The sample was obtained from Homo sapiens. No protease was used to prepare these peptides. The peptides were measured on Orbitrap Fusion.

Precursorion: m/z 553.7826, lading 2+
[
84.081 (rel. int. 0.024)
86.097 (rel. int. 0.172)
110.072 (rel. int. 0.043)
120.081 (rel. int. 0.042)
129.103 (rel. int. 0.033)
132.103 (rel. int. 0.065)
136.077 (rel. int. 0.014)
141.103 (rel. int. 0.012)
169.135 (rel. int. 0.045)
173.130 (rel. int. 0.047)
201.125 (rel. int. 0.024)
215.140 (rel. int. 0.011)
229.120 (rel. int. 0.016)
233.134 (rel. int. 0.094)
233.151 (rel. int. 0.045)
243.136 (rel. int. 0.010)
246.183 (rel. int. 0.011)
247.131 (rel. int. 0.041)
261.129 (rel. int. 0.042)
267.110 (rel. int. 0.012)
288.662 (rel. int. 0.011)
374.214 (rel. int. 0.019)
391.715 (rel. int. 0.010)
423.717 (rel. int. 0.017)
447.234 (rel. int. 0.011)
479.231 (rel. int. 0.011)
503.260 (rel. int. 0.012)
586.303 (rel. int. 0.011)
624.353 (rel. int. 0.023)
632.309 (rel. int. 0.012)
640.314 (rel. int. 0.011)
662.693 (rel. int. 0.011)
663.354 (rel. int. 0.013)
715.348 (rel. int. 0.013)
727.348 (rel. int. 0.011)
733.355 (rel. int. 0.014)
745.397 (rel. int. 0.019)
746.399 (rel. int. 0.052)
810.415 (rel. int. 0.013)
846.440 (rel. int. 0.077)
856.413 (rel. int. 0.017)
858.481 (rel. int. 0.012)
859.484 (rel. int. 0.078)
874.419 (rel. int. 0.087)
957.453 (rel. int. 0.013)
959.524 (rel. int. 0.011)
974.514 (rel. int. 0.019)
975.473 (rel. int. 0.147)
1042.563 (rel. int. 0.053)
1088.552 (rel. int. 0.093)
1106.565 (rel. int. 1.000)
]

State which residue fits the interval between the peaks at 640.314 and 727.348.
A residue mass of 87.032, that of serine (S), matches the observed gap of 87.034.

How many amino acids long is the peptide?
The peptide is 9 residues long.

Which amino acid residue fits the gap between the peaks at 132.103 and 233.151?
For a gap of 101.048, the match is threonine (T), with residue mass 101.048.

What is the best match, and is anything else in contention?
M[Oxidation]LLEHSFTL
Confidence in the match: secure
Competing matches: none

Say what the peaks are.
- y(1), 132.103
- y(2), 233.151
- y(6), 733.355
- y(7), 846.440
- y(7)++, 423.717
- y(8), 959.524
- b(2), 261.129
- b(3), 374.214
- b(4), 503.260
- b(5), 640.314
- b(6), 727.348
- b(7), 874.419
- b(8), 975.473
- y(2)-H2O, 215.140
- y(5)-H2O, 586.303
- y(6)-H2O, 715.348
- b(6)-CH4SO, 663.354
- b(7)-CH4SO, 810.415
- b(7)-H2O, 856.413
- b(8)-H2O, 957.453
- b(8)-H2O++, 479.231
- a(2), 233.134
- precursor, 1106.565
- L/I immonium, 86.097
- H immonium, 110.072
- F immonium, 120.081

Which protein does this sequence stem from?
Glutamyl-tRNA(Gln) amidotransferase subunit B, mitochondrial (GATB, O75879), residues 390 to 398.